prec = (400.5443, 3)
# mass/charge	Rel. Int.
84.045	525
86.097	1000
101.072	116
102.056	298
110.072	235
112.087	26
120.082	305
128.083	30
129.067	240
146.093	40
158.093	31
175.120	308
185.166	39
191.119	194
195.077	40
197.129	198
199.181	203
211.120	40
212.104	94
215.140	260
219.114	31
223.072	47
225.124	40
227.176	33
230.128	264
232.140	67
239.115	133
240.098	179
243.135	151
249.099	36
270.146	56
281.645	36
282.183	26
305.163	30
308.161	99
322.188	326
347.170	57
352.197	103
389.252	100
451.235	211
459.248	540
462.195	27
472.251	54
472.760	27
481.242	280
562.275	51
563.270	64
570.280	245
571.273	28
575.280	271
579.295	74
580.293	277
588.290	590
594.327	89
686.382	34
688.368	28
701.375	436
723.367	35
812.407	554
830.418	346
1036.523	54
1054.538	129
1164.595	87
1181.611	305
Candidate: QQIEIEHFR (confidence 99%)
Formula: C53H82N16O16 | Monoisotopic mass: 1198.6095 Da | Error: +1.3 ppm | Bonds covered: 7 of 8 | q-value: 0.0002 | Precursor neutral mass: 1198.611 Da
Matched peaks: 175.120: y1, 322.188: y2, 459.248: y3, 230.128: y3^2+, 588.290: y4, 701.375: y5, 830.418: y6, 472.251: y7^2+, 158.093: y1-NH3, 305.163: y2-NH3, 570.280: y4-H2O, 812.407: y6-H2O, 1054.538: y8-NH3, 239.115: b2-H2O, 240.098: b2-NH3, 352.197: b3-H2O, 481.242: b4-H2O, 594.327: b5-H2O, 723.367: b6-H2O, 101.072: a1, 215.140: IE-CO internal, 225.124: IE-H2O internal, 243.135: IE internal, 84.045: immonium E-H2O, 86.097: immonium L/I, 102.056: immonium E, 110.072: immonium H, 112.087: immonium R-NH3, 120.082: immonium F

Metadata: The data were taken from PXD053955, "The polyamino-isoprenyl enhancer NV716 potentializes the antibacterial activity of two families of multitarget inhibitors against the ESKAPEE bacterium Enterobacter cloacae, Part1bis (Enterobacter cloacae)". The sample under study is from Enterobacter cloacae. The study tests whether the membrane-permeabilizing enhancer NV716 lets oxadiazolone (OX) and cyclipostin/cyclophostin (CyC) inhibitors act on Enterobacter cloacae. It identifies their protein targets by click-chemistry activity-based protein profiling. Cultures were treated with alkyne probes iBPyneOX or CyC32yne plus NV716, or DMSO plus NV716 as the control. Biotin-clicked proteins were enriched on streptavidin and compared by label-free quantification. Experimental condition: strain: ATCC 23355; material: cell lysate; extract: streptavidin enrichment of click-labelled proteins. Proteolysis: trypsin. Source instrument: Q Exactive Plus. Fragment m/z values are singly charged equivalents where a charge could be assigned, and as recorded otherwise.